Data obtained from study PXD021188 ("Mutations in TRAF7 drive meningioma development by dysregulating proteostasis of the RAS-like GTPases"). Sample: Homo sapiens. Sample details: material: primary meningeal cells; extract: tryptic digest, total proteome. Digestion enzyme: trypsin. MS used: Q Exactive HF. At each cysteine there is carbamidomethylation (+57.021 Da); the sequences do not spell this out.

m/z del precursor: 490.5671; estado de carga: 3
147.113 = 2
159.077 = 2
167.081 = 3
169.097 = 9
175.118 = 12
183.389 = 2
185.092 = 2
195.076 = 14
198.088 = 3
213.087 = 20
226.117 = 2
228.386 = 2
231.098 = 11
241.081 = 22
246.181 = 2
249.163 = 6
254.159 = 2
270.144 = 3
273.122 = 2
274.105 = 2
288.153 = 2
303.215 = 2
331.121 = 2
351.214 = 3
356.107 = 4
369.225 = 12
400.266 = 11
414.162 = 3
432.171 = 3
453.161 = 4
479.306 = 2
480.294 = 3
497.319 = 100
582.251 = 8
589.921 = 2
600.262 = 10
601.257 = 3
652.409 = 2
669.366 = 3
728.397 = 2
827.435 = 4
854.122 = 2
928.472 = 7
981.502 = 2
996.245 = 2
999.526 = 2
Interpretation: EEDPATGTGDPPRK (confident)
PTMs: none
Precursor mass error: +0.0 ppm
Protein's organism: Homo sapiens
Order taken from the database: E1-P4, A5-T6, G7-T8, G9-D10
Annotation: 147.113 y1; 303.215 y2; 400.266 y3; 497.319 y4; 249.163 y4²⁺; 669.366 y6; 827.435 y8; 999.526 y10; 479.306 y4-H2O; 480.294 y4-NH3; 981.502 y10-H2O; 241.081 b2-H2O; 356.107 b3-H2O; 453.161 b4-H2O; 231.098 a2; 159.077 TG internal; 169.097 PA internal; 185.092 DP-CO internal; 213.087 DP internal; 254.159 PR internal; 270.144 PAT internal; 274.105 TGD internal; 331.121 GTGD internal; 351.214 PPR internal